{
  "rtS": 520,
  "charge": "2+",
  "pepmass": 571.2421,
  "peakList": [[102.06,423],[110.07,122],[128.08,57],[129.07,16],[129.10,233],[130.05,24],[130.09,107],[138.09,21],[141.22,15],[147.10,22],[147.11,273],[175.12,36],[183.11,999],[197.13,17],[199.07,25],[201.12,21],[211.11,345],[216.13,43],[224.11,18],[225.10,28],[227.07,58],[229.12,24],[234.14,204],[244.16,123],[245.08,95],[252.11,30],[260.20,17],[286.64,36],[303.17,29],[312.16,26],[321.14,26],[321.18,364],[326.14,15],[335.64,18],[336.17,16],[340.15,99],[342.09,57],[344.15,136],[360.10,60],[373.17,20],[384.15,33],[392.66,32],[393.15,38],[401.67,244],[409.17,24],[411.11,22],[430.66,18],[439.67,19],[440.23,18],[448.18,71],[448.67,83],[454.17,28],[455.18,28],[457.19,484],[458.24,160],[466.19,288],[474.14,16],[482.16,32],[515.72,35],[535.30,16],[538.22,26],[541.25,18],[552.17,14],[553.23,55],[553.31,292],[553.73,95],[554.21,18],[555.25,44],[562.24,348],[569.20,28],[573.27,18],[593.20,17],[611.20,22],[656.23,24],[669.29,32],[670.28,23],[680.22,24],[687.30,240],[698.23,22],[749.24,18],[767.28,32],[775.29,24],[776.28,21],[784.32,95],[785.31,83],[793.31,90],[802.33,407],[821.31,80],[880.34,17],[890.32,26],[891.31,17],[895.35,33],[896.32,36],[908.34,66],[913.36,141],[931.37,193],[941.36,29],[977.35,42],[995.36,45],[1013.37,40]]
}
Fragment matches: [(147.11, "y1+"), (234.14, "y2+"), (321.18, "y3+"), (458.24, "y4+"), (286.64, "y5++"), (687.30, "y6+"), (344.15, "y6++"), (802.33, "y7+"), (401.67, "y7++"), (931.37, "y8+"), (466.19, "y8++"), (515.72, "y9++"), (211.11, "b2+"), (340.15, "b3+"), (455.18, "b4+"), (821.31, "b7+"), (908.34, "b8+"), (995.36, "b9+"), (129.10, "y1-H2O+"), (130.09, "y1-NH3+"), (216.13, "y2-H2O+"), (303.17, "y3-H2O+"), (555.25, "y5-NH3+"), (669.29, "y6-H2O+"), (670.28, "y6-NH3+"), (335.64, "y6-NH3++"), (784.32, "y7-H2O+"), (785.31, "y7-NH3+"), (392.66, "y7-H2O++"), (393.15, "y7-NH3++"), (913.36, "y8-H2O+"), (457.19, "y8-H2O++"), (890.32, "b8-H2O+"), (891.31, "b8-NH3+"), (977.35, "b9-H2O+"), (183.11, "a2+"), (312.16, "a3+"), (793.31, "a7+"), (880.34, "a8+"), (562.24, "p-H2O++"), (201.12, "int(VE-CO)"), (224.11, "int(NH-CO)"), (225.10, "int(HS)"), (227.07, "int(ED-H2O)"), (229.12, "int(VE)"), (245.08, "int(ED)"), (252.11, "int(NH)"), (342.09, "int(EDD-H2O)"), (360.10, "int(EDD)"), (454.17, "int(DNHS)"), (482.16, "int(DDNH)"), (102.06, "imm E"), (110.07, "imm H")]
Candidates, best first:
- (-17.03)-QVEDDNHSSK (99%)
Chemical formula: C45H68N14O21
Precursor mass error: +1.1 ppm
Backbone bonds with an ion: 9 of 9
Precursor neutral mass: 1140.470 Da

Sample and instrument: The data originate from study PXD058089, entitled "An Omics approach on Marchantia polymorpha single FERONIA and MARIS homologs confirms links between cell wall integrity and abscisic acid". Organism(s): Marchantia polymorpha. Sample conditions: run type: fraction series; material: thallus with rhizoids; pooled conditions: Tak-1, Tak-2, Mpfer-1, Mpmri-1; extract: strong cation exchange fractionation; fraction: SCX fraction 5. Protease for the digest: trypsin. Precursors were fragmented using HCD; instrument: Q Exactive Plus.